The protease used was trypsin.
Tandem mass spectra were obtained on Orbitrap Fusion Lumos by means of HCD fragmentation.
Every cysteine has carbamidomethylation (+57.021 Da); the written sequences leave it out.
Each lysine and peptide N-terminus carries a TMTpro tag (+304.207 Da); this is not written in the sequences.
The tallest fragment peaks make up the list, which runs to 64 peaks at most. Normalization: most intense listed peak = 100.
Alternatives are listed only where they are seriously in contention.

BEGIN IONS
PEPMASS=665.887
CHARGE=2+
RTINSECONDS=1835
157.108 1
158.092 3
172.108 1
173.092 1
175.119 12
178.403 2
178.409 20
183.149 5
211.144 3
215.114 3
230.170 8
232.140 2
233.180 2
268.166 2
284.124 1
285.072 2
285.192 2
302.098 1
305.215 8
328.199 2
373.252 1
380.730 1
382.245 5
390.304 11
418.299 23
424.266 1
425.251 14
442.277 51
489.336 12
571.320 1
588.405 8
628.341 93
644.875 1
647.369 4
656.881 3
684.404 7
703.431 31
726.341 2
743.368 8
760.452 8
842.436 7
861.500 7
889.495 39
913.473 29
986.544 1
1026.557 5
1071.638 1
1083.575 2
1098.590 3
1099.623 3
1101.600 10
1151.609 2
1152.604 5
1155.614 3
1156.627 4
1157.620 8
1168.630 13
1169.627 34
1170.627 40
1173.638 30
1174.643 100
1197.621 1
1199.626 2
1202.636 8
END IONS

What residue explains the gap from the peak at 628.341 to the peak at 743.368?
The separation is 115.027, consistent with aspartate (D) at residue mass 115.027.

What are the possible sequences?
IAVDGEPLGR
Chance of being right: 99%

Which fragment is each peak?
- 157.11: y(1)-H2O
- 158.09: y(1)-NH3
- 175.12: y(1)
- 183.15: internal PL-CO
- 211.14: internal PL
- 215.11: y(2)-NH3
- 232.14: y(2)
- 268.17: internal PLG
- 284.12: internal GEP
- 302.10: internal DGE
- 305.22: cleaved tag
- 328.20: y(3)-NH3
- 390.30: a(1)
- 418.30: b(1)
- 424.27: y(4)-H2O
- 425.25: y(4)-NH3
- 442.28: y(4)
- 489.34: b(2)
- 571.32: y(5)
- 588.41: b(3)
- 628.34: y(6)
- 656.88: precursor-H2O++
- 703.43: b(4)
- 726.34: y(7)-NH3
- 743.37: y(7)
- 760.45: b(5)
- 842.44: y(8)
- 861.50: a(6)
- 889.50: b(6)
- 913.47: y(9)
- 986.54: b(7)
- 1071.64: a(8)
- 1099.62: b(8)

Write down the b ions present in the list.
b1, b2, b3, b4, b5, b6, b7 and b8.

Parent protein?
Peptidyl-prolyl cis-trans isomerase A (PPIA, P62937), residues 10 to 19.

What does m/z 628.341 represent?
Ion: y(6). m/z: 628.341. Corresponds to the last 6 residues (GEPLGR), charge 1+.

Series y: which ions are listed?
y1, y2, y4, y5, y6, y7, y8 and y9.